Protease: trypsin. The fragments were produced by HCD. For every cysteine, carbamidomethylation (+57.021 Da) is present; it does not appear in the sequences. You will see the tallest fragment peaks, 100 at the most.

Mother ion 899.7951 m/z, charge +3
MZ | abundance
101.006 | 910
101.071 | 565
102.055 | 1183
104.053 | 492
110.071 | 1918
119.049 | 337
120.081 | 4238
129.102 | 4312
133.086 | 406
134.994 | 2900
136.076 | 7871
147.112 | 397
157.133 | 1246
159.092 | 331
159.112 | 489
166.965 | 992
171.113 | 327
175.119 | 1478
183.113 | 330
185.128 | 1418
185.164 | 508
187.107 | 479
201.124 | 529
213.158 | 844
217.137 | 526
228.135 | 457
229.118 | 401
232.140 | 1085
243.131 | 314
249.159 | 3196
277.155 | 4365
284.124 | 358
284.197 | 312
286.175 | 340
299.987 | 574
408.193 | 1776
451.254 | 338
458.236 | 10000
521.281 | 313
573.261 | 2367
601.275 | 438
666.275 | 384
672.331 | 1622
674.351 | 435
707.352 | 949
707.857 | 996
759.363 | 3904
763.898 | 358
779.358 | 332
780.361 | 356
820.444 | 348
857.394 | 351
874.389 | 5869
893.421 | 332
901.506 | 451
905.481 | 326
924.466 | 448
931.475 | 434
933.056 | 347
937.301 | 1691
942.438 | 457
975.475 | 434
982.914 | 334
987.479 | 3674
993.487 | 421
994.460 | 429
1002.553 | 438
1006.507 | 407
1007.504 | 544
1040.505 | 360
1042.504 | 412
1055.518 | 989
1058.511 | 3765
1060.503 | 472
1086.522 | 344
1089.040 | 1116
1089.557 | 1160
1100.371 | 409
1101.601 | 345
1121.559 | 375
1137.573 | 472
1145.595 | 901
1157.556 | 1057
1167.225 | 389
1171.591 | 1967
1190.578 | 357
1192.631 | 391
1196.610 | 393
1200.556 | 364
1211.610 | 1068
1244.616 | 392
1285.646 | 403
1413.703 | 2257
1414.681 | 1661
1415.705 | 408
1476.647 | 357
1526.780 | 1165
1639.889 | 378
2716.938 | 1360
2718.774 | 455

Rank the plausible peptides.
* YLMIEEYLTKELLALDSVDPEGR | 99%

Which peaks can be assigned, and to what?
immonium E 102.055; immonium M 104.053; immonium Y 136.076; int LA-CO 157.133; int SV-CO 159.112; y1 175.119; int LA 185.128; int SV 187.107; int LD-CO 201.124; int LD 229.118; y2 232.140; int IE 243.131; a2 249.159; b2 277.155; int PEG 284.124; b3 408.193; y4 458.236; b4 521.281; y5 573.261; y6 672.331; b11++ 707.352; b11++ isotope 707.857; y7 759.363; b12++ 763.898; b6 779.358; b13++ 820.444; y8 874.389; b7 942.438; y9 987.479; y10-H2O 1040.505; b8 1055.518; y10 1058.511; y19++ 1089.040; y20++ 1145.595; y11 1171.591; b11 1413.703; b12 1526.780; b13 1639.889

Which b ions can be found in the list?
b2, b3, b4, b6, b7, b8, b11, b12 and b13.

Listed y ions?
y1, y2, y4, y5, y6, y7, y8, y9, y10, y11, y19 and y20.

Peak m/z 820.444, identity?
m/z: 820.444 | Ion: b13++ | Description: the first 13 residues (YLMIEEYLTKELL), charge 2+